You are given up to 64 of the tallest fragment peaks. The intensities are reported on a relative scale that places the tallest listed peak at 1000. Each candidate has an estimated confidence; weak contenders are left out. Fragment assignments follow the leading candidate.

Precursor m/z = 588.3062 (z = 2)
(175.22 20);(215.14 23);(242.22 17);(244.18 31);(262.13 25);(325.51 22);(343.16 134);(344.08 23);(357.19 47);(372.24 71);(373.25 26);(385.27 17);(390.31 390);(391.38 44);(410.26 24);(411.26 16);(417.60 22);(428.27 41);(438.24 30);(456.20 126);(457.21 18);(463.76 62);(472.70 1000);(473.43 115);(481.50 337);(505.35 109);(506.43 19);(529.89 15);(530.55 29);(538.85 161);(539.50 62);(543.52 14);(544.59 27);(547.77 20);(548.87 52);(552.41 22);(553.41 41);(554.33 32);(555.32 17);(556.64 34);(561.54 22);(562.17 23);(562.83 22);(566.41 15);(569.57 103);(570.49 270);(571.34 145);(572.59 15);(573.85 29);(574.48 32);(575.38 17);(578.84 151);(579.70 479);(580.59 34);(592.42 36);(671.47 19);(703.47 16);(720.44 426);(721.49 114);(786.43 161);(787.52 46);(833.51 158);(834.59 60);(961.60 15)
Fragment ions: y1 175.22, b2 215.14, y2-H2O 244.18, y2 262.13, b3 343.16, y3-H2O 372.24, y3 390.31, y3 iso1 391.38, a4 428.27, b4-H2O 438.24, b4 456.20, b4 iso1 457.21, y8++ 481.50, y4 505.35, y4 iso1 506.43, y9++ 538.85, b5-H2O 566.41, parent-H2O++ 579.70, y5 592.42, b6 671.47, y6 720.44, y6 iso1 721.49, b7 786.43, b7 iso1 787.52, y7 833.51, y7 iso1 834.59
Candidates:
- VDQLKSDQSR, probability 99%
PTMs: none; Elemental formula: C47H82N16O19; Monoisotopic mass: 1174.5942 Da; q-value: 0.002; Protein: Keratin, type II cytoskeletal 1 (KRT1, P04264); Position in protein: 242-251

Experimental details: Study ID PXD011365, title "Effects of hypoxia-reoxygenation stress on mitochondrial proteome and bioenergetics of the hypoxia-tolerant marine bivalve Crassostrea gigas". The analysed material came from Magallana gigas. Proteolysis: trypsin. How were the ions fragmented? By CID. MS2 resolution: low (0.5 m/z tolerance).